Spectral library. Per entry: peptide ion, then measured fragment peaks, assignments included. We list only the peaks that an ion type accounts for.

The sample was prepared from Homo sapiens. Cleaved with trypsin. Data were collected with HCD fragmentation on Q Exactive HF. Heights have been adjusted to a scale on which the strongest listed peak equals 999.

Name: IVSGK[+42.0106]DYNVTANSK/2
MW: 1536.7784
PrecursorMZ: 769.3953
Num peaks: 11
213.16 618 b2
315.16 597 internal SGK[+42.0106]
348.19 354 y3
419.22 378 y4
430.19 355 internal SGK[+42.0106]D
520.27 999 y5
619.34 344 y6
896.44 564 y8
1011.46 510 y9
1238.58 566 y11
1325.62 729 y12
Reliability: 0.99